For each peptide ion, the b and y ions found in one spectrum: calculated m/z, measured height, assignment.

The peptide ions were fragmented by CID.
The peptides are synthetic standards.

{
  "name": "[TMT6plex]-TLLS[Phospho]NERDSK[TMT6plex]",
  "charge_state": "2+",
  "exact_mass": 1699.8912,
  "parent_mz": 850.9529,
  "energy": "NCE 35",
  "mz": [331.218,376.276,432.243,444.302,463.308,489.264,557.386,562.289,572.763,578.335,619.803,629.306,663.319,685.848,724.384,734.436,838.427,863.478,967.470,977.521,1123.571,1144.520,1238.598,1257.604,1325.630,1370.688],
  "height": [4,26,5,12,100,18,22,3,5,20,5,4,27,10,26,32,5,9,15,32,15,13,61,3,5,3],
  "label": ["b1","y1","y5²⁺","b2","y2","y6²⁺","b3","b7²⁺","y7²⁺","y3","b8²⁺","y8²⁺","b9²⁺","y9²⁺","b4","y4","b5","y5","b6","y6","b7","y7","b8","y8","b9","y9"]
}

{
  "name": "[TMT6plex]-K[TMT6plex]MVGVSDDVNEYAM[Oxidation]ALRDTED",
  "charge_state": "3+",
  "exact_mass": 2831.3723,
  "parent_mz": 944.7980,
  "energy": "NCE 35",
  "mz": [359.738,409.272,437.783,487.317,530.833,587.428,588.347,600.764,635.263,645.860,695.394,718.469,748.347,752.416,771.841,817.537,819.384,829.354,874.558,886.868,898.469,933.987,966.420,973.627,1007.505,1008.429,1037.457,1043.023,1099.566,1175.686,1177.616,1200.520,1235.130,1285.653,1290.713,1329.563,1389.781,1443.606,1542.674,1657.701],
  "height": [6,9,12,9,9,15,48,12,18,88,30,6,12,42,3,100,18,12,9,27,58,6,30,27,15,3,18,18,12,6,9,18,6,9,6,12,6,12,9,6],
  "label": ["b2²⁺","b3²⁺","b4²⁺","b5²⁺","b6²⁺","b1","b7²⁺","y10²⁺","y5","b8²⁺","b9²⁺","b2","y6","b10²⁺","y13²⁺","b3","y7","y14²⁺","b4","y15²⁺","b12²⁺","b13²⁺","y8","b5","b14²⁺","y18²⁺","y9","b15²⁺","b16²⁺","b7","b17²⁺","y10","b18²⁺","b19²⁺","b8","y11","b9","y12","y13","y14"]
}

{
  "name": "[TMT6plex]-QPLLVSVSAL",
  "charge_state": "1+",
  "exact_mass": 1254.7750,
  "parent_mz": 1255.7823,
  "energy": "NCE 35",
  "mz": [358.229,455.282,568.366,681.450,780.518,867.550,898.561,966.619,1053.651,1124.688],
  "height": [8,2,22,61,100,50,17,57,62,59],
  "label": ["b1","b2","b3","b4","b5","b6","y9","b7","b8","b9"]
}

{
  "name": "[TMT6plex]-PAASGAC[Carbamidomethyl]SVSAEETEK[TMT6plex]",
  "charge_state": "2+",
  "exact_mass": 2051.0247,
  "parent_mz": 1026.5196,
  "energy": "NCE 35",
  "mz": [327.223,376.276,398.260,469.297,505.318,556.329,606.366,613.351,684.388,720.348,735.409,844.418,863.412,864.451,931.451,935.488,1030.519,1117.551,1121.589,1188.588,1208.621,1317.631,1368.651,1439.689,1446.673,1496.710,1547.721,1583.742,1654.779,1676.764,1725.816],
  "height": [1,73,69,74,30,52,100,56,69,1,82,71,4,58,88,71,30,50,48,27,73,68,74,32,66,71,25,86,45,48,14],
  "label": ["b1","y1","b2","b3","y2","b4","y3","b5","b6","y11²⁺","y4","b7","y15²⁺","y5","b8","y6","b9","b10","y8","b11","y9","b12","y10","y11","b13","y12","b14","y13","y14","b15","y15"]
}

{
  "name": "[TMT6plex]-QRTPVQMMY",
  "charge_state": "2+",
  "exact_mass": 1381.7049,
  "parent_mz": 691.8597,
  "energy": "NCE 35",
  "mz": [313.122,358.229,406.253,444.162,470.282,513.249,514.330,535.803,572.221,601.323,615.378,671.289,768.342,811.499,939.557,1025.491,1070.598,1201.638],
  "height": [3,2,2,2,22,2,4,41,2,100,3,7,2,6,8,3,6,1],
  "label": ["y2","b1","b5²⁺","y3","b6²⁺","y8²⁺","b2","b7²⁺","y4","b8²⁺","b3","y5","y6","b5","b6","y8","b7","b8"]
}

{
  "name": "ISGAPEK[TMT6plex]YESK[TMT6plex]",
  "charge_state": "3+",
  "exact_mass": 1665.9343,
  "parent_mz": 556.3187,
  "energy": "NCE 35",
  "mz": [201.123,258.145,329.182,376.276,456.771,463.308,538.303,592.350,602.824,621.361,646.340,669.887,705.406,733.916,755.414,777.432],
  "height": [1,3,8,7,4,17,13,9,13,3,3,100,3,15,8,9],
  "label": ["b2","b3","b4","y1","b7²⁺","y2","b8²⁺","y3","b9²⁺","y6²⁺","b10²⁺","y7²⁺","y8²⁺","y9²⁺","y4","y10²⁺"]
}

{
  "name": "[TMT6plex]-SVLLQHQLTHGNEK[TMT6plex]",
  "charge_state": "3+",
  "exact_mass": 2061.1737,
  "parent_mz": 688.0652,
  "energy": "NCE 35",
  "mz": [317.202,376.276,407.224,416.271,454.282,457.748,505.318,514.290,518.311,529.355,574.853,578.320,619.361,625.377,642.439,646.849,676.383,693.906,710.878,722.417,767.420,770.497,779.439,813.442,823.962,843.960,873.497,907.556,914.489,1027.573,1035.615,1148.699,1155.632,1249.747,1292.691],
  "height": [4,25,19,25,23,6,22,8,100,20,49,8,23,19,28,22,87,5,29,14,5,67,52,62,8,19,29,30,49,26,12,7,3,4,2],
  "label": ["b1","y1","y5²⁺","b2","b6²⁺","y6²⁺","y2","y7²⁺","b7²⁺","b3","b8²⁺","y8²⁺","y3","b9²⁺","b4","y9²⁺","y4","b10²⁺","y10²⁺","b11²⁺","y11²⁺","b5","b12²⁺","y5","y12²⁺","b13²⁺","y13²⁺","b6","y6","y7","b7","b8","y8","b9","y9"]
}